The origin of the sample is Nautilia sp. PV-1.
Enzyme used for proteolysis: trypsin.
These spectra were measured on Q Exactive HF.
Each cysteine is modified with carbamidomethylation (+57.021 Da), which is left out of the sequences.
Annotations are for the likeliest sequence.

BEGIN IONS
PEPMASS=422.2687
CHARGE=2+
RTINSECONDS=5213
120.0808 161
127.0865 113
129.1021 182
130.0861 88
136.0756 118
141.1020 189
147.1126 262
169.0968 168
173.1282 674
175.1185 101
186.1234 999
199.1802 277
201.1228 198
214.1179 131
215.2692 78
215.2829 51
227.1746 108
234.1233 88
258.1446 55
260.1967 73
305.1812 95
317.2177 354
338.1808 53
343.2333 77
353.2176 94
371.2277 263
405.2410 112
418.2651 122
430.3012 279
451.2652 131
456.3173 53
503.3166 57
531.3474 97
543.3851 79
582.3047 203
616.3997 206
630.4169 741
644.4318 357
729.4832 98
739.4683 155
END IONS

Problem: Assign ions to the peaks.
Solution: y1-H2O at 129.10, y1-NH3 at 130.09, y1 at 147.11, int SI-CO at 173.13, a2 at 186.12, int II-CO at 199.18, int SI at 201.12, b2 at 214.12, int II at 227.17, y2 at 260.20, y3 at 317.22, int SIIG at 371.23, y4 at 430.30, y5 at 543.39, y6 at 630.42, y7 at 729.48

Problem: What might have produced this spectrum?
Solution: NVSIIGIK
Estimated probability: 99%

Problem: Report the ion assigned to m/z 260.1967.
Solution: The ion y2 gives the peak at m/z 260.1967; it corresponds to the last 2 residues (IK), charge 1+.

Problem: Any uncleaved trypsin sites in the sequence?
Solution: No.

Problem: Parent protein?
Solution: Acriflavin resistance protein (NAMH_1438, B9L642, Nautilia profundicola), residues 233 to 240.

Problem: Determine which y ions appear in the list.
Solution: y1, y2, y3, y4, y5, y6 and y7.